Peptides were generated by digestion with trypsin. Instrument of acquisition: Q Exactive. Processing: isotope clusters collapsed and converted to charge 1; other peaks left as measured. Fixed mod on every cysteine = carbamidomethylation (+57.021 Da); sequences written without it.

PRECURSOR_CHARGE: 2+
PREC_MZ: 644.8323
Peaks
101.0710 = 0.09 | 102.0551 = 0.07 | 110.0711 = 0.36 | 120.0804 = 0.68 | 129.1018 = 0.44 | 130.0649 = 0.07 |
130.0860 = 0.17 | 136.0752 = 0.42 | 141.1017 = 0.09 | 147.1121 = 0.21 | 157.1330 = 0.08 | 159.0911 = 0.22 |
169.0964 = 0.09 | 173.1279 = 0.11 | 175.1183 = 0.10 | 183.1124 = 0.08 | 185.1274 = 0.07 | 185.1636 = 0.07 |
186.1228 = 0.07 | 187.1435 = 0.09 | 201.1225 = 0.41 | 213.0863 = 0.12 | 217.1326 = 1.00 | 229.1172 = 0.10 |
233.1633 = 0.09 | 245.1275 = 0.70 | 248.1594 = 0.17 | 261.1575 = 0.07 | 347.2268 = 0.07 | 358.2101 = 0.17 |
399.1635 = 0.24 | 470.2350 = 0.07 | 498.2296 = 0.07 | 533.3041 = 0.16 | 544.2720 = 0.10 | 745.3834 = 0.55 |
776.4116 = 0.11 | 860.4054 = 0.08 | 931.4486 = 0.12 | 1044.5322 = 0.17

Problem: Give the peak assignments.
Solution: 147.1121 is y1+, 248.1594 is y2+, 347.2268 is y3+, 533.3041 is y4+, 745.3834 is y6+, 860.4054 is y7+, 931.4486 is y8+, 1044.5322 is y9+, 245.1275 is b2+, 358.2101 is b3+, 544.2720 is b5+, 129.1018 is y1-H2O+, 130.0860 is y1-NH3+, 217.1326 is a2+, 157.1330 is internal LA-CO, 173.1279 is internal VT-CO, 183.1124 is internal VT-H2O, 185.1274 is internal LA, 201.1225 is internal VT, 213.0863 is internal DP, 233.1633 is internal FL-CO, 261.1575 is internal FL, 399.1635 is internal PDW, 498.2296 is internal PDWV, 120.0804 is immonium F, 159.0911 is immonium W

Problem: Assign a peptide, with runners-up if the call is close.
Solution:
* PFLADPDWVTK (confidence 0.99)

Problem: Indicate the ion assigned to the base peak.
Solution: m/z 217.1326 is assigned as a2+, that is, the first 2 residues (PF), charge 1+, minus CO.

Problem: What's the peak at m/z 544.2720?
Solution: Peak at m/z 544.2720, assigned b5+: the first 5 residues (PFLAD), charge 1+.

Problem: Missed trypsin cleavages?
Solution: No missed cleavages.